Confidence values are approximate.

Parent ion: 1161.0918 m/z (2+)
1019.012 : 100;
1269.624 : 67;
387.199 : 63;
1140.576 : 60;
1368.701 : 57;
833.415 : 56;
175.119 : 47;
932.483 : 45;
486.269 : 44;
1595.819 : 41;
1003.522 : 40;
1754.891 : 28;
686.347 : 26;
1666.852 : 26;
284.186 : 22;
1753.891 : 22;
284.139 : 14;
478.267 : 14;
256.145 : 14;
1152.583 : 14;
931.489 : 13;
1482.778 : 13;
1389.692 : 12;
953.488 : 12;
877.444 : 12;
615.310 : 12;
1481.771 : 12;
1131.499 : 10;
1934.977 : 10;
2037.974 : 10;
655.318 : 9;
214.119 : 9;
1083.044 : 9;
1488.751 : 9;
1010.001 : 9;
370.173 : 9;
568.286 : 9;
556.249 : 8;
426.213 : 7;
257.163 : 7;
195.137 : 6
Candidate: VGGAPWSANLVEHAVFAEVPDR, confident
Modifications: none
Elemental formula: C105H157N29O31
Calculated mass: 2320.1600 Da
Mass error: +3.9 ppm
Matched intensity: 91%
Protein match: Terpene synthase (MXAN_6247, Q1CYZ7)
Location: 197-218
Residues whose order the peaks leave open: V1-G2, P5-W6, P20-D21
Peak labels:
175.12 → y1+
387.20 → y3+
486.27 → y4+
615.31 → y5+
686.35 → y6+
833.42 → y7+
932.48 → y8+
1003.52 → y9+
1140.58 → y10+
1269.62 → y11+
1368.70 → y12+
1481.77 → y13+
1595.82 → y14+
1666.85 → y15+
1753.89 → y16+
877.44 → y16++
1019.01 → y18++
1083.04 → y20++
214.12 → b3+
568.29 → b6+
655.32 → b7+
953.49 → b10+
1389.69 → b14+
1488.75 → b15+
1934.98 → b19+
370.17 → y3-NH3+
1010.00 → y18-H2O++
1152.58 → parent-NH3++
256.15 → PW-CO internal
284.14 → PW internal
556.25 → PWSAN internal
1482.78 → y13+ isotope
1754.89 → y16+ isotope

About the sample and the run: Sample source (organism): Myxococcus xanthus DK 1622. The sample: strain: DK1622 derivative. For digestion, trypsin was used. Acquisition was done on Q Exactive.